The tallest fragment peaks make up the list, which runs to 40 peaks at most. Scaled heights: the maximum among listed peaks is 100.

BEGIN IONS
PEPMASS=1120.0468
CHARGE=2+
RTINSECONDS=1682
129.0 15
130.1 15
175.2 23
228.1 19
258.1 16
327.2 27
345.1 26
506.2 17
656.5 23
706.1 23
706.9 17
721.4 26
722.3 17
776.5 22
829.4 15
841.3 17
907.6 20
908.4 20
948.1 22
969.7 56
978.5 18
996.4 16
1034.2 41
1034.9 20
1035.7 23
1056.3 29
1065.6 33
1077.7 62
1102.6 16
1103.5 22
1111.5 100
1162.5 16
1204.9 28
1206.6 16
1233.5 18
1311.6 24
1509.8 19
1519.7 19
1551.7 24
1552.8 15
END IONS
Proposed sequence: ASSVVNTAFEQREVSQTEEK
Confidence: highly likely, 90%
Other possibilities: -
Molecular formula: C93H151N27O37
Monoisotopic mass: 2238.0764 Da
Mass error: +1.2 ppm
Matched intensity: 34%
Bonds covered: 6 of 19
Observed mass: 2238.079 Da
Annotation:
506.2 → y4
721.4 → y6
1233.5 → y10
1509.8 → y12
841.3 → y14++
948.1 → y16++
345.1 → b4
129.0 → y1-H2O
258.1 → y2-H2O
228.1 → b3-H2O
327.2 → b4-H2O
978.5 → a10
1111.5 → precursor-H2O++

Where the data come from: Cleaved with trypsin. Instrument: Orbitrap Fusion (fragmentation by HCD). Fragment m/z values are accurate only to about 0.5.